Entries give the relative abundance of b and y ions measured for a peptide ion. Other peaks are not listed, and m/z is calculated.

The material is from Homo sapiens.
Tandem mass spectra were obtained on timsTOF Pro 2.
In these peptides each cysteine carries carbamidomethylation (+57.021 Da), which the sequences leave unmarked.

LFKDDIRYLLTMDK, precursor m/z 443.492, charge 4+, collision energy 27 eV
(393.180, 40) = y3 | (494.228, 64) = y4 | (526.282, 78) = b8(2+) | (576.826, 100) = y9(2+) | (619.309, 70) = b5 | (691.853, 98) = y11(2+) | (755.900, 91) = y12(2+)

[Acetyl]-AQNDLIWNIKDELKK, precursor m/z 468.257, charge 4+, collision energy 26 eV
(275.208, 7) = y2 | (316.684, 15) = y5(2+) | (380.732, 15) = y6(2+) | (388.292, 28) = y3 | (437.274, 15) = y7(2+) | (494.295, 62) = y8(2+) | (517.334, 38) = y4 | (587.335, 100) = y9(2+) |
(632.361, 23) = y5 | (643.877, 56) = y10(2+) | (700.419, 14) = y11(2+) | (757.932, 16) = y12(2+) | (760.456, 56) = y6 | (814.954, 3) = y13(2+) | (862.454, 14) = b14(2+) | (873.540, 14) = y7 |
(883.431, 14) = b7 | (987.583, 10) = y8 | (1173.663, 12) = y9

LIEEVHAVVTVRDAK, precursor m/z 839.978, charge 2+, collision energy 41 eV
(333.177, 49) = y3 | (489.278, 54) = y4 | (584.329, 45) = b5 | (689.394, 46) = y6 | (721.388, 70) = b6 | (788.462, 42) = y7 | (792.425, 100) = b7 | (958.568, 53) = y9 |
(990.562, 92) = b9 | (1095.627, 76) = y10 | (1461.806, 30) = b13